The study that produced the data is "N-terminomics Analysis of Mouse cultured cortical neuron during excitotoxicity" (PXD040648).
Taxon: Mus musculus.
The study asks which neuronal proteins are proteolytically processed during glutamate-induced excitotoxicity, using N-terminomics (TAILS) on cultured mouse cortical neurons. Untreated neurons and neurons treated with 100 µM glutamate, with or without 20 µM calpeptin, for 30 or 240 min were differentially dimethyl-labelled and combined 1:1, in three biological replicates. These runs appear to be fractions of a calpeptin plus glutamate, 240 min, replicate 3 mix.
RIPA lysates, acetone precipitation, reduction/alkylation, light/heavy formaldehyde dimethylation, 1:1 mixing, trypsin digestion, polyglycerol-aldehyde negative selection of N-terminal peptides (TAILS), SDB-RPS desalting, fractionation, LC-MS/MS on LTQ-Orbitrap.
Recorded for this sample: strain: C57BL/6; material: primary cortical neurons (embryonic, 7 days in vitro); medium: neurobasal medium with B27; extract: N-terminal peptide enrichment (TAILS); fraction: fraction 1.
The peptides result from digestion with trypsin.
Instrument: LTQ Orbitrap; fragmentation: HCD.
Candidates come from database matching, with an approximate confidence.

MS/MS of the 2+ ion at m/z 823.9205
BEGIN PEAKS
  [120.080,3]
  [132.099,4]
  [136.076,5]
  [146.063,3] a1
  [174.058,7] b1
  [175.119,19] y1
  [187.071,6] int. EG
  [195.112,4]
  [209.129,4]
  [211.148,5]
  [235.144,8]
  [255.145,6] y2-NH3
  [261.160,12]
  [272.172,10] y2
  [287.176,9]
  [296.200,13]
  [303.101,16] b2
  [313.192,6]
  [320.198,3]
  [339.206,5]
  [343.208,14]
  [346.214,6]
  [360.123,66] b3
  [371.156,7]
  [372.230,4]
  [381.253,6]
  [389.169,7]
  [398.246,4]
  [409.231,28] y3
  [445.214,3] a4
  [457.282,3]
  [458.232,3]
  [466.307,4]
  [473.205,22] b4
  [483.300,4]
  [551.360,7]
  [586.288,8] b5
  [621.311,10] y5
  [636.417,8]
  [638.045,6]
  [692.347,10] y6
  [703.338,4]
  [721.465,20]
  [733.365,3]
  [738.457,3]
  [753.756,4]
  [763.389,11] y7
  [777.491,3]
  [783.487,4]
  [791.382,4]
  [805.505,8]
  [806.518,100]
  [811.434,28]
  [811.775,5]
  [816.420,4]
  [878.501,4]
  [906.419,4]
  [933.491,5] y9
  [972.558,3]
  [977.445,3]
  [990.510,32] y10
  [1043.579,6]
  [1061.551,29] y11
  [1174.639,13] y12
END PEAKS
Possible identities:
#1 [Acetyl]-MEGLLAGGLAAPDHPR, 0.99
Calculated monoisotopic mass: 1645.8246 Da | Explained intensity: 45% | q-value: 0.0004 | From protein: Protein Wiz (Wiz, O88286) | Location: 1-16 | Stretches of unproven order: G8-L9, P12-D13